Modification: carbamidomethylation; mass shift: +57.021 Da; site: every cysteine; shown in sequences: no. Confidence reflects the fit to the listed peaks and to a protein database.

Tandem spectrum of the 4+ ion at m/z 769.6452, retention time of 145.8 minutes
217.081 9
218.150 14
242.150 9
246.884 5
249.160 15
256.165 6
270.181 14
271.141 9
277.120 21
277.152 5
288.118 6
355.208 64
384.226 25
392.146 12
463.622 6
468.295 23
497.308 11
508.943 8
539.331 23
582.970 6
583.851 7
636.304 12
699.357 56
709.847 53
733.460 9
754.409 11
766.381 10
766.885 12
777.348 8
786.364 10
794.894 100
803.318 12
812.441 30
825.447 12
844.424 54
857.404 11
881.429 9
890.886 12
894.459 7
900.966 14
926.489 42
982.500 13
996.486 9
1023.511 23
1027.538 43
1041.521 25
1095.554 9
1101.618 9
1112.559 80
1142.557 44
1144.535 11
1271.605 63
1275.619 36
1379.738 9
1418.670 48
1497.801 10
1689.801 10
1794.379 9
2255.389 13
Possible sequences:
- AAIGALQEASEAYLVGLFEDTNLCAIHAK [99%]
Formula: C136H215N35O44S | Calculated monoisotopic mass: 3074.5383 Da | Precursor error: +4.4 ppm | Bond coverage: 22 of 28 | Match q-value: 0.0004 | Order not fixed by the main ion series: A1-I3, G4-A5, Q7-E8, S10-E11, A28-K29
Peak assignments: 217.081 -> SE internal | 218.150 -> y2 | 242.150 -> LQ internal | 249.160 -> YL-CO internal | 256.165 -> b3 | 270.181 -> LVG internal | 277.120 -> FE internal | 277.152 -> YL internal | 288.118 -> EAS internal | 355.208 -> y3 | 384.226 -> b5 | 392.146 -> FED internal | 468.295 -> y4 | 497.308 -> b6 | 539.331 -> y5 | 636.304 -> y11++ | 699.357 -> y6 | 709.847 -> y12++ | 754.409 -> b8 | 766.381 -> y13++ | 766.885 -> y13++ isotope | 794.894 -> y14++ | 812.441 -> y7 | 825.447 -> b9 | 844.424 -> y15++ | 894.459 -> b10-H2O | 900.966 -> y16++ | 926.489 -> y8 | 982.500 -> y17++ | 1023.511 -> b11-H2O | 1027.538 -> y9 | 1041.521 -> b11 | 1112.559 -> b12 | 1142.557 -> y10 | 1271.605 -> y11 | 1275.619 -> b13 | 1418.670 -> y12

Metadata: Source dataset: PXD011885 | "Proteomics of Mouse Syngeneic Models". The specimen is from Mus musculus. Experimental condition: strain: 4T1; tumor type: breast cancer; extract: membrane-enriched fraction. Proteins were cut into peptides with trypsin. The instrument was Q Exactive, and the fragmentation method was HCD.